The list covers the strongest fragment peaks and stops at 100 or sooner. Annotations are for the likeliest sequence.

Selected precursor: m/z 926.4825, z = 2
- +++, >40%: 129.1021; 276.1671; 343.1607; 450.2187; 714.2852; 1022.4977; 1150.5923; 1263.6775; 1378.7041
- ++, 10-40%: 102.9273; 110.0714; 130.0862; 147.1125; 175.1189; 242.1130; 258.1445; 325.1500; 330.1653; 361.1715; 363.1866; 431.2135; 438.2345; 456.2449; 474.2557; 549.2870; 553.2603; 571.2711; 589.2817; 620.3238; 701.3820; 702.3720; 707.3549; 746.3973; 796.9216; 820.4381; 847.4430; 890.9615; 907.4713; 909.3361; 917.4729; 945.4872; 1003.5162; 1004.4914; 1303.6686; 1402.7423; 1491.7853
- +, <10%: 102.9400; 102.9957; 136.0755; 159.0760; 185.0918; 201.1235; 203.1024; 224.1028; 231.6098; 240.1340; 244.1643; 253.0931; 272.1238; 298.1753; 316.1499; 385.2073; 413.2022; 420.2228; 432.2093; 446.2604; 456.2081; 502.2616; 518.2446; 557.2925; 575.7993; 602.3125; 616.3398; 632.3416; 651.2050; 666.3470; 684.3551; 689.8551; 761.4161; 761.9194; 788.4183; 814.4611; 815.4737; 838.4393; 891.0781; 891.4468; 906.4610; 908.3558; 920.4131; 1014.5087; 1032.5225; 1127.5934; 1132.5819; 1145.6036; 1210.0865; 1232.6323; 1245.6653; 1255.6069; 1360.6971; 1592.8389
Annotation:
mz,ion
147.11,y1 +K
363.19,y3 +SE
450.22,y4 +S
549.29,y5 +V
620.32,y6 +A
707.35,y7 +S
820.44,y8 +I
907.47,y9 +S
1022.50,y10 +D
1150.59,y11 +K
575.80,y11++
1263.68,y12 +I
632.34,y12++
1378.70,y13 +D
689.86,y13++
1491.79,y14 +L
746.40,y14++
1592.84,y15 +T
796.92,y15++
847.44,y16++ +T
890.96,y17++ +S
159.08,b2 +AS
361.17,b4 +TT
474.26,b5 +L
589.28,b6 +D
702.37,b7 +I
945.49,b9 +KD
1032.52,b10 +S
1145.60,b11 +I
1232.63,b12 +S
1303.67,b13 +A
1402.74,b14 +V
129.10,y1-H2O
130.09,y1-NH3
258.14,y2-H2O
432.21,y4-H2O
602.31,y6-H2O
1004.49,y10-H2O
1132.58,y11-H2O
1245.67,y12-H2O
1360.70,y13-H2O
838.44,y16-H2O++
242.11,b3-H2O
343.16,b4-H2O
456.24,b5-H2O
571.27,b6-H2O
684.36,b7-H2O
1014.51,b10-H2O
1127.59,b11-H2O
446.26,a5
917.47,precursor-H2O++
185.09,internal-TT-H2O
201.12,internal-SI
203.10,internal-TT
316.15,internal-DSI
330.17,internal-TLD
431.21,internal-TTLD
Candidate sequences:
- ASTTLDIKDSISAVSSEK (confidence 0.99)
Modifications: none; Calculated monoisotopic mass: 1850.9473 Da; Share of listed intensity explained: 72%; Backbone bonds with an ion: 16 of 17; Protein: Microtubule-associated protein 1B (MAP1B, P46821); Species: Homo sapiens

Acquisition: The sample was sourced from Homo sapiens. Proteins were cut into peptides with trypsin. Spectra were acquired by HCD fragmentation; the instrument was Q Exactive.